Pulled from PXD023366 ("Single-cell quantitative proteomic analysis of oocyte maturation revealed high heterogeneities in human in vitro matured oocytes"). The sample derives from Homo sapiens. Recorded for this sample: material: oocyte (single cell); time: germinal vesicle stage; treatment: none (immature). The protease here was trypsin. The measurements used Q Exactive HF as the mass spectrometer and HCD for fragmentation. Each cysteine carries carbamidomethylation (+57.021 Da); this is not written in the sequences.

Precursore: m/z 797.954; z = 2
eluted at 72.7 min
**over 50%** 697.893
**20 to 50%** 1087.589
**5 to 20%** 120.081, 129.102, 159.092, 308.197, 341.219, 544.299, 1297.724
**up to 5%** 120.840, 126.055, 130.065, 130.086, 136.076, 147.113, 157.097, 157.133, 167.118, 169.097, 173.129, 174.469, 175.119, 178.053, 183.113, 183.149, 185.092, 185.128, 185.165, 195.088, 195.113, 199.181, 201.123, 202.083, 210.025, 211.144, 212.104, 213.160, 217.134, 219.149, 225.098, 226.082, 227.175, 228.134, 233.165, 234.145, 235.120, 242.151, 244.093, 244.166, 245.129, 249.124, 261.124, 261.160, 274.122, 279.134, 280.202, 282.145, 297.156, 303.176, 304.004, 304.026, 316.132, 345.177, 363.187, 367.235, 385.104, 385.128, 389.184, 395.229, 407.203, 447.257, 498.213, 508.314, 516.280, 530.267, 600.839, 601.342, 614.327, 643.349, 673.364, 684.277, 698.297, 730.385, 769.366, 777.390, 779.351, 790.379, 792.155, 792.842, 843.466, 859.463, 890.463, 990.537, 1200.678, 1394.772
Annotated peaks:
y1 175.119
y6 530.267
y7 643.349
y8 730.385
y9 843.466
y10 990.537
y11 1087.589
y11++ 544.299
y12 1200.678
y12++ 600.839
y13 1297.724
y14 1394.772
y14++ 697.893
b2 201.123
b4 395.229
b5 508.314
b2-H2O 183.113
a2 173.129
a4 367.235
int(SP-CO) 157.097
int(PP-CO) 167.118
int(PL-CO) 183.149
int(SP) 185.092
int(PP) 195.113
int(SGG) 202.083
int(PL) 211.144
int(GGP) 212.104
int(PF-CO) 217.134
int(FL-CO) 233.165
int(PF) 245.129
int(FL) 261.160
int(SPP) 282.145
int(PPL) 308.197
int(SLSG) 345.177
F immonium 120.081
y12++ iso1 601.342
Peptide matches:
- ISPPLPFLSLSGGGPR (confidence 0.99)
Modified residues: none
Calculated mass: 1593.8879 Da
Cleavages seen: 10 of 15
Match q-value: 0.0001
Precursor neutral mass: 1593.893 Da
Residues whose order the peaks leave open: I1-S2, S11-P15